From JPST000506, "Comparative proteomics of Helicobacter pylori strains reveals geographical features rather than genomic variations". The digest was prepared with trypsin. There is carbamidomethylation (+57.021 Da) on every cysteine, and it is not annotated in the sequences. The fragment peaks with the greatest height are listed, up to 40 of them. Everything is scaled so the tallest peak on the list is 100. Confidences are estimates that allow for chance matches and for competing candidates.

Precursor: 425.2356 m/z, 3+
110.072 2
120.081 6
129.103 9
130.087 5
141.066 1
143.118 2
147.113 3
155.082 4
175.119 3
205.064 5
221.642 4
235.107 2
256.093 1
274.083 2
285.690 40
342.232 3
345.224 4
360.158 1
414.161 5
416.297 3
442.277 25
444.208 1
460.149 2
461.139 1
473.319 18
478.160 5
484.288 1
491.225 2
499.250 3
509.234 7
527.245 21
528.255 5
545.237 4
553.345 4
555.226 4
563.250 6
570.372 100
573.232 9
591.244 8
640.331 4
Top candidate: M(+15.99)GSEGLIPGLRK, very high, 99%
Modified residues: oxidation on M1
Formula: C54H96N16O17S
Calculated monoisotopic mass: 1272.6860 Da
Explained intensity: 77%
Bond coverage: 7 of 11
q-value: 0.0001
Source protein: Small ribosomal subunit protein uS14 (rpsZ, P56021)
Location: 47-58
Peaks accounted for: 570.372 [y5], 285.690 [y5++], 527.245 [b6-CH4SO], 473.319 [y4], 573.232 [b6-H2O], 129.103 [y1-H2O], 591.244 [b6], 563.250 [a6], 478.160 [b5], 205.064 [b2], 414.161 [b5-CH4SO], 130.087 [y1-NH3], 640.331 [b7-CH4SO], 553.345 [y5-NH3], 155.082 [int. PG], 147.113 [y1], 416.297 [y3], 342.232 [y6++], 460.149 [b5-H2O], 274.083 [b3-H2O], 141.066 [b2-CH4SO]